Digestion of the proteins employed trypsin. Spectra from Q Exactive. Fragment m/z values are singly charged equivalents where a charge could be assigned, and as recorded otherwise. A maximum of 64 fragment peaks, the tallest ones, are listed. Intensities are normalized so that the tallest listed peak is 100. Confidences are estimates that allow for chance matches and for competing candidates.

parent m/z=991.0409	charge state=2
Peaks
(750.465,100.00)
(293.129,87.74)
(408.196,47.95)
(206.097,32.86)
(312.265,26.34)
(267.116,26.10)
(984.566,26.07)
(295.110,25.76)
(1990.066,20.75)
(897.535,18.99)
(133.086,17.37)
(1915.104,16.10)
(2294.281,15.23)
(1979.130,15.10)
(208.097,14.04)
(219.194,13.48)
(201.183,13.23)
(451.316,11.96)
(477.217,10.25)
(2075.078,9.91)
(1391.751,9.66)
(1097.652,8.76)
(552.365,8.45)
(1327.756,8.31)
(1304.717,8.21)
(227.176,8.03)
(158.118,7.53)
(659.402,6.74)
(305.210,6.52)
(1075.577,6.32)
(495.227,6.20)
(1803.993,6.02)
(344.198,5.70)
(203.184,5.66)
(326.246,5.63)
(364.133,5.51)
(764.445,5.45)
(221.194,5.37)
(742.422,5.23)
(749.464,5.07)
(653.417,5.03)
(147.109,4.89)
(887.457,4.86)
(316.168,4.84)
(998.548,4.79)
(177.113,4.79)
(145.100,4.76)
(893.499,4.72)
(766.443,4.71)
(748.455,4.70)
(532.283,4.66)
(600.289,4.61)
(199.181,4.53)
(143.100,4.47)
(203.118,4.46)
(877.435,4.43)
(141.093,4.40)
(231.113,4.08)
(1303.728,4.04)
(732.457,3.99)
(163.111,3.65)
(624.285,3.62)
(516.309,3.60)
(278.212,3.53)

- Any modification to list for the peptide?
  Yes; an iTRAQ 8-plex tag on the N-terminus, oxidation on M3 and an iTRAQ 8-plex tag on K11.

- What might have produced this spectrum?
  [+304.2054]-ERM[+15.9949]FLSFPTTK[+304.2054]
Reliability: 0.90

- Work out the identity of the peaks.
  305.21 -> cleaved tag | 408.20 -> M[+15.9949]FL internal | 451.32 -> y1 | 495.23 -> M[+15.9949]FLS internal | 552.37 -> y2 | 653.42 -> y3 | 732.46 -> y4-H2O | 750.47 -> y4 | 897.54 -> y5 | 984.57 -> y6 | 1097.65 -> y7 | 1327.76 -> y9-CH4SO | 1391.75 -> y9

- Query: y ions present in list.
  y1, y2, y3, y4, y5, y6, y7 and y9.

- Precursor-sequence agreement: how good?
  Calculated m/z 991.0555 implies an error of -14.7 ppm.